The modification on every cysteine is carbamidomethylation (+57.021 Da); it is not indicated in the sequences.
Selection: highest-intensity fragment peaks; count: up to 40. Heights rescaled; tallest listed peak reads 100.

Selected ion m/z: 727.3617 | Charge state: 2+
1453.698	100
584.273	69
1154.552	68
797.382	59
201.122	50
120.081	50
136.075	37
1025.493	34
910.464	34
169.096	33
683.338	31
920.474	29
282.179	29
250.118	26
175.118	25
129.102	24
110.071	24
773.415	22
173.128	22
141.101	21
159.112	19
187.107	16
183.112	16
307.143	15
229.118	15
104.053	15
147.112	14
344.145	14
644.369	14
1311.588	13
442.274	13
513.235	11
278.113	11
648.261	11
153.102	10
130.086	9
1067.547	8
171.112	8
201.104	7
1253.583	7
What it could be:
#1 APMSFFETTPIGR (prob. 0.99)
Modified residues: none
From protein: ATP-binding cassette glutathione S-conjugate transporter (DASC09_013370, A0AAV5QHA9)
Residues: 1080-1092
Observed mass: 1452.709 Da
Matched peaks: 175.118 -> y1 | 442.274 -> y4 | 644.369 -> y6 | 773.415 -> y7 | 920.474 -> y8 | 1067.547 -> y9 | 169.096 -> b2 | 141.101 -> a2 | 1453.698 -> prec | 104.053 -> imm(M) | 120.081 -> imm(F)

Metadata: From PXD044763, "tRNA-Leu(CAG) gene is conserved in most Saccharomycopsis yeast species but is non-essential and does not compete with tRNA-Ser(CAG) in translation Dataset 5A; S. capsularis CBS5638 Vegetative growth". The sample material stems from Saccharomycopsis capsularis. Cells scraped from YPD agar; Preomics iST lysis, LysC/trypsin digestion, with or without iST column fractionation; C18 nanoLC (60 or 180 min gradient) on Q Exactive, data-dependent top-12 HCD. Conditions of this sample: strain: CBS5638; material: cells; time: 3 days (vegetative growth); medium: YPD agar. Protein digestion was performed with trypsin. The instrument used was Q Exactive. Fragments with a clear isotope pattern were recalculated as singly charged ions.